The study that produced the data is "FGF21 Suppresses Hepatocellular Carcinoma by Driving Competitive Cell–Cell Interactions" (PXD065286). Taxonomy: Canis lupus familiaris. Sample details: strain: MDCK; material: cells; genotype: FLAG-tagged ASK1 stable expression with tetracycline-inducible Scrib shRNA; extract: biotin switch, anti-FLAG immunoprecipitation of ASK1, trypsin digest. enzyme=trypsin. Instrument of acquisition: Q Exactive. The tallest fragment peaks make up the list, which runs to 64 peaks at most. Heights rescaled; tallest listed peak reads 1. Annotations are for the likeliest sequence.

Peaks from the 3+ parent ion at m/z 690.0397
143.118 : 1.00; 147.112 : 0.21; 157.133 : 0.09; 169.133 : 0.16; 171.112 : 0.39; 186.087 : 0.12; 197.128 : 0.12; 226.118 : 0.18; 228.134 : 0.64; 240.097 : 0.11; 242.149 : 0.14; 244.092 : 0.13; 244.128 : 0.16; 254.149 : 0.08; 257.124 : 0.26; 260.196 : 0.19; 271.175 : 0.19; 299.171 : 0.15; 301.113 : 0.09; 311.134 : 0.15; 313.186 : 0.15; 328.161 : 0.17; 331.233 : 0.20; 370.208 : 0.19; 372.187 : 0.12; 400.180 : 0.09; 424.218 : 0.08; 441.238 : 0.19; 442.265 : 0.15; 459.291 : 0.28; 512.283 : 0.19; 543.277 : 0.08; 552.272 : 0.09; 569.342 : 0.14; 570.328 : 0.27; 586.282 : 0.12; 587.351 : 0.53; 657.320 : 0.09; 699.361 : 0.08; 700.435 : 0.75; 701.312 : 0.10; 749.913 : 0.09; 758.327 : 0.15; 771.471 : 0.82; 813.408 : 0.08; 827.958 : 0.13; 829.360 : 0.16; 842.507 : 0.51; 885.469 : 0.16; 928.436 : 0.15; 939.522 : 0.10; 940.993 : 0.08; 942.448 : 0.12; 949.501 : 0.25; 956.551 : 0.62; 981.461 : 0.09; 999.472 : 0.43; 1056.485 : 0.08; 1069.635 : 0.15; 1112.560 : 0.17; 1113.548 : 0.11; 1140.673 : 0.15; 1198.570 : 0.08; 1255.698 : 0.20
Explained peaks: 147.112 is y1 +K, 260.196 is y2 +I, 331.233 is y3 +A, 459.291 is y4 +Q, 587.351 is y5 +Q, 700.435 is y6 +I, 771.471 is y7 +A, 842.507 is y8 +A, 956.551 is y9 +N, 1069.635 is y10 +L, 1140.673 is y11 +A, 1255.698 is y12 +D, 749.913 is y14++ +DK, 827.958 is y16++ +GV, 885.469 is y17++ +D, 949.501 is y19++ +GA, 171.112 is b2 +GL, 228.134 is b3 +G, 299.171 is b4 +A, 813.408 is b9, 928.436 is b10 +D, 999.472 is b11 +A, 1112.560 is b12 +L, 442.265 is y4-NH3, 570.328 is y5-NH3, 939.522 is y9-NH3, 940.993 is y19-NH3++, 552.272 is b7-H2O, 981.461 is b11-H2O, 143.118 is a2, 271.175 is a4, 186.087 is internal NA, 242.149 is internal IQ, 244.092 is internal GAD, 244.128 is internal DK, 257.124 is internal QQ, 301.113 is internal GADG, 313.186 is internal AIQ, 328.161 is internal QQA, 370.208 is internal IQQ
Proposed peptides:
  GLGADGVDKDALNAAIQQAIK: 99%
Calculated mass: 2067.0960 Da
Bond coverage: 17 of 20
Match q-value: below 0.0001
Protein: Cytoplasmic 60S subunit biogenesis factor ZNF622 (ZNF622, A0A8P0THT0)
Protein positions: 117-137
Measured neutral mass: 2067.097 Da